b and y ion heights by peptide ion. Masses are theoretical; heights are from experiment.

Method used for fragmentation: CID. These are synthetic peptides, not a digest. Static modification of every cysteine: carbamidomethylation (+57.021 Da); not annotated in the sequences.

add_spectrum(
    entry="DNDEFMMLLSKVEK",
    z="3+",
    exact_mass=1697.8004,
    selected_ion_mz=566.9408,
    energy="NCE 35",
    productMz=np.array([230.077, 295.679, 345.104, 352.221, 375.224, 408.763, 474.147, 503.319, 539.804, 590.351, 613.338, 677.859, 703.435, 735.373, 792.394]),
    abundance=np.array([60, 10, 40, 40, 40, 60, 110, 30, 480, 30, 749, 290, 20, 999, 30]),
    ann=["b2", "y5++", "b3", "y6++", "y3", "y7++", "b4", "y4", "y9++", "y5", "y10++", "y11++", "y6", "y12++", "y13++"]
)

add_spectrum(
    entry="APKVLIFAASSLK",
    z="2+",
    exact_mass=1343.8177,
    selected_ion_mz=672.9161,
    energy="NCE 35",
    productMz=np.array([260.197, 297.192, 311.718, 347.229, 396.261, 434.261, 456.289, 499.805, 505.298, 509.345, 543.321, 576.335, 588.871, 599.863, 622.429, 637.398, 723.404, 769.497, 836.488, 840.534, 911.571, 949.572, 998.603, 1048.640, 1085.635, 1176.735, 1198.719]),
    abundance=np.array([20, 100, 10, 40, 280, 70, 10, 20, 80, 200, 30, 140, 999, 20, 240, 270, 340, 90, 360, 70, 80, 659, 40, 360, 50, 70, 40]),
    ann=["y2", "b3", "b6++", "y3", "b4", "y4", "b9++", "b10++", "y5", "b5", "b11++", "y6", "y11++", "b12++", "b6", "y12++", "y7", "b7", "y8", "b8", "b9", "y9", "b10", "y10", "b11", "y11", "b12"]
)

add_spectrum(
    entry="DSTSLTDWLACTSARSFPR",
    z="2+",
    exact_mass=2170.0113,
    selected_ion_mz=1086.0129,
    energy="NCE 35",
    productMz=np.array([506.272, 541.264, 576.783, 633.325, 726.364, 783.878, 820.442, 834.402, 876.896, 906.384, 921.490, 934.460, 950.431, 984.983, 1019.468, 1028.500, 1152.558, 1250.536, 1665.754, 1899.854, 1996.907]),
    abundance=np.array([30, 10, 10, 20, 999, 30, 20, 20, 10, 10, 20, 20, 30, 20, 40, 979, 30, 10, 20, 20, 10]),
    ann=["y4", "y9++", "y10++", "y11++", "y12++", "y13++", "y7", "y14++", "b16++", "b8", "y8", "y16++", "b17++", "y17++", "b9", "y18++", "y10", "b11", "b15", "b17", "b18"]
)

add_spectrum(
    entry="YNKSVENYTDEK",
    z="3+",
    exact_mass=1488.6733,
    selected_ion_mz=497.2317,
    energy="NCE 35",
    productMz=np.array([147.113, 246.619, 276.155, 278.114, 296.658, 328.150, 361.179, 385.172, 391.182, 406.208, 418.201, 449.693, 492.230, 493.241, 542.743, 550.256, 592.309, 606.791, 607.770, 655.293, 663.812, 672.291, 721.352, 769.336, 835.394, 898.379, 998.458]),
    abundance=np.array([50, 100, 999, 90, 120, 280, 889, 649, 539, 360, 490, 320, 410, 10, 290, 250, 480, 120, 519, 819, 290, 190, 649, 669, 400, 60, 20]),
    ann=["y1", "y4++", "y2", "b2", "b5++", "y5++", "b6++", "y6++", "y3", "b3", "b7++", "y7++", "y4", "b4", "y9++", "b9++", "b5", "y10++", "b10++", "y5", "y11++", "b11++", "b6", "y6", "b7", "y7", "b8"]
)

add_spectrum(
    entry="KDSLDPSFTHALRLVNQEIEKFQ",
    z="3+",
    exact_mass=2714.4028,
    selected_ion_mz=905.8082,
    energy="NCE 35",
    productMz=np.array([294.145, 422.240, 551.282, 559.272, 664.366, 702.386, 734.881, 758.928, 791.423, 793.409, 794.446, 840.957, 862.976, 890.425, 913.500, 962.008, 987.034, 991.473, 1026.529, 1030.550, 1035.510, 1079.076, 1083.071, 1128.532, 1134.579, 1136.590, 1147.592, 1193.132, 1211.640, 1236.648, 1285.174, 1294.161]),
    abundance=np.array([20, 30, 20, 230, 30, 20, 20, 10, 40, 20, 20, 50, 40, 30, 20, 30, 10, 20, 120, 30, 40, 999, 160, 30, 20, 110, 270, 30, 170, 130, 70, 170]),
    ann=["y2", "y3", "y4", "b5", "y5", "y11++", "b13++", "y12++", "b14++", "y6", "y13++", "b15++", "y14++", "b8", "y15++", "b17++", "y16++", "b9", "b18++", "y17++", "y8", "y18++", "b19++", "b10", "y9", "y19++", "b20++", "y20++", "b21++", "y21++", "b22++", "y22++"]
)

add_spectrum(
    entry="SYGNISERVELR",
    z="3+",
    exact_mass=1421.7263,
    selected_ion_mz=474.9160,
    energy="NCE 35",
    productMz=np.array([251.103, 288.203, 401.233, 422.167, 444.749, 454.217, 501.291, 535.251, 558.312, 568.273, 586.823, 668.354]),
    abundance=np.array([110, 20, 10, 10, 100, 350, 50, 10, 50, 20, 999, 50]),
    ann=["b2", "y2", "y6++", "b4", "y7++", "b8++", "y8++", "b5", "y9++", "b10++", "y10++", "y11++"]
)

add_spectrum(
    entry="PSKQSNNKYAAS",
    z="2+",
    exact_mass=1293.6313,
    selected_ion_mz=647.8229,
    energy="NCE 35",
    productMz=np.array([313.187, 411.187, 427.704, 441.246, 442.733, 524.265, 528.278, 539.282, 555.781, 559.783, 595.302, 599.297, 653.325, 756.363, 767.368, 854.400, 884.458, 982.459, 1197.586]),
    abundance=np.array([40, 30, 20, 60, 30, 160, 40, 60, 110, 410, 999, 150, 20, 40, 30, 60, 80, 30, 10]),
    ann=["b3", "y4", "y8++", "b4", "b8++", "b9++", "b5", "y5", "y10++", "b10++", "b11++", "y11++", "y6", "b7", "y7", "y8", "b8", "y9", "y11"]
)

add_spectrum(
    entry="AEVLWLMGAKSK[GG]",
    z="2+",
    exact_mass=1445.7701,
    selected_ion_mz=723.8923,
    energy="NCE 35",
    productMz=np.array([261.156, 300.155, 348.188, 368.195, 413.239, 476.283, 517.776, 547.320, 550.302, 574.318, 599.319, 604.341, 623.852, 688.374, 712.403, 735.382, 843.443, 848.466, 900.465, 971.502, 1034.545, 1099.597, 1147.629, 1186.629, 1246.698]),
    abundance=np.array([100, 220, 280, 30, 140, 310, 20, 220, 20, 70, 250, 999, 250, 30, 330, 699, 290, 579, 100, 230, 400, 80, 90, 130, 20]),
    ann=["y1", "b3", "y2", "y6++", "b4", "y3", "y8++", "y4", "b10++", "y9++", "b5", "y5", "y10++", "y11++", "b6", "y6", "b7", "y7", "b8", "b9", "y8", "b10", "y9", "b11", "y10"]
)

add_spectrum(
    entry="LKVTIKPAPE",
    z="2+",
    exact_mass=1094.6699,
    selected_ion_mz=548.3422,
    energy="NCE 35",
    productMz=np.array([242.186, 245.113, 316.150, 341.255, 342.244, 390.771, 413.203, 426.289, 427.753, 442.302, 474.816, 491.800, 541.298, 555.386, 654.382, 683.481, 755.430, 851.571, 854.498, 948.624]),
    abundance=np.array([250, 170, 30, 160, 30, 70, 80, 20, 10, 80, 80, 230, 60, 70, 120, 70, 569, 190, 999, 50]),
    ann=["b2", "y2", "y3", "b3", "b6++", "b7++", "y4", "b8++", "y8++", "b4", "b9++", "y9++", "y5", "b5", "y6", "b6", "y7", "b8", "y8", "b9"]
)

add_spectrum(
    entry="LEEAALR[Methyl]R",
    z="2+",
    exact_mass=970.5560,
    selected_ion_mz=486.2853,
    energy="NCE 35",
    productMz=np.array([175.119, 243.134, 265.182, 300.701, 345.236, 365.222, 372.177, 429.743, 443.214, 458.320, 514.251, 529.357, 600.394, 627.335, 729.437, 797.452]),
    abundance=np.array([250, 220, 30, 599, 30, 999, 70, 90, 40, 210, 30, 50, 30, 30, 40, 340]),
    ann=["y1", "b2", "y4++", "y5++", "y2", "y6++", "b3", "y7++", "b4", "y3", "b5", "y4", "y5", "b6", "y6", "b7"]
)

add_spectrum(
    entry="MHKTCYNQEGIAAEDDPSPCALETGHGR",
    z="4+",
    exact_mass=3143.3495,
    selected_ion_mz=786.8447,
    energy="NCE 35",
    productMz=np.array([269.107, 329.644, 369.199, 395.521, 397.202, 411.175, 426.221, 427.872, 466.214, 500.735, 502.227, 527.268, 532.226, 545.241, 547.570, 549.261, 571.250, 583.584, 592.777, 594.929, 596.747, 621.926, 625.258, 632.623, 641.304, 651.630, 654.277, 656.311, 658.280, 681.800, 683.288, 694.645, 698.817, 715.639, 717.319, 737.331, 752.837, 756.331, 769.395, 775.345, 817.359, 821.343, 829.700, 840.432, 856.371, 873.370, 874.872, 883.043, 891.889, 916.726, 926.060, 932.385, 935.386, 948.431, 959.424, 971.746, 976.942, 990.753, 1000.463, 1005.110, 1024.428, 1041.463, 1063.445, 1072.954, 1097.516, 1105.493, 1184.548, 1188.488, 1192.487, 1245.030, 1249.509, 1281.600, 1309.551, 1362.593]),
    abundance=np.array([40, 10, 20, 10, 10, 10, 70, 20, 10, 10, 40, 80, 20, 20, 10, 460, 30, 20, 30, 30, 170, 20, 90, 110, 999, 40, 40, 80, 30, 679, 240, 70, 230, 30, 599, 20, 350, 340, 230, 80, 180, 390, 20, 70, 809, 10, 170, 80, 949, 60, 20, 559, 40, 110, 180, 50, 370, 20, 40, 60, 220, 110, 20, 20, 120, 10, 10, 30, 30, 10, 10, 70, 20, 20]),
    ann=["b2", "b5++", "y3", "y11+++", "b3", "b6++", "y4", "y12+++", "y13+++", "y9++", "b13+++", "y5", "b8++", "b14+++", "y15+++", "y10++", "y16+++", "b15+++", "y11++", "y17+++", "b9++", "b16+++", "b10++", "y18+++", "y12++", "y19+++", "b17+++", "y6", "b5", "b11++", "b18+++", "y20+++", "y13++", "b19+++", "b12++", "y21+++", "b13++", "y14++", "y7", "y22+++", "b14++", "b6", "y23+++", "y8", "y16++", "b23+++", "b15++", "y24+++", "y17++", "y25+++", "b25+++", "b16++", "b7", "y18++", "y26+++", "b26+++", "y19++", "b27+++", "y9", "y27+++", "b18++", "y20++", "b8", "b19++", "y10", "y21++", "y11", "b21++", "b9", "b22++", "b10", "y12", "b23++", "b11"]
)